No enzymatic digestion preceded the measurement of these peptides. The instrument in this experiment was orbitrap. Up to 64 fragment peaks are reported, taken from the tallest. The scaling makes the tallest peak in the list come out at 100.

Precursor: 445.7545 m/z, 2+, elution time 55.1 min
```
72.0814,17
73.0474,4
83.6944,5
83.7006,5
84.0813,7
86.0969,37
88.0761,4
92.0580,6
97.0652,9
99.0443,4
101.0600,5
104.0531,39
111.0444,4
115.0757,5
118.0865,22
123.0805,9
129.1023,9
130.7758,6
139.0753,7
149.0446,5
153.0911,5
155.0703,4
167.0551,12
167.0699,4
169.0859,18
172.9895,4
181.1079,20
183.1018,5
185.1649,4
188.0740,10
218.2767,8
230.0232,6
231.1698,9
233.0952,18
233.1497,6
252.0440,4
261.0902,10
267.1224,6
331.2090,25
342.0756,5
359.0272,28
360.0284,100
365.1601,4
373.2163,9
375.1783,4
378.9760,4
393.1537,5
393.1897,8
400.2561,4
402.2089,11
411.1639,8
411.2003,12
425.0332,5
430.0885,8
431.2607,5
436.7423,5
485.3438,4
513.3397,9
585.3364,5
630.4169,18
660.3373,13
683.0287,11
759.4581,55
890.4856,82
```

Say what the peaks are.
72.0814 is imm. V, 84.0813 is imm. K-NH3, 86.0969 is imm. L/I, 104.0531 is imm. M, 118.0865 is y1, 231.1698 is y2, 233.0952 is a2, 261.0902 is b2, 400.2561 is SKAL internal, 630.4169 is y6, 660.3373 is b6, 759.4581 is y7

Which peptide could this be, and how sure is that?
MESKALLV
Probability correct: 85%

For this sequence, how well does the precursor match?
The theoretical value, m/z 445.7544, yields a relative error of +0.2 ppm.

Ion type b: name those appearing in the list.
b2 and b6.

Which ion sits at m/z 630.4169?
That's y6 at m/z 630.4169, in other words the last 6 residues (SKALLV), charge 1+.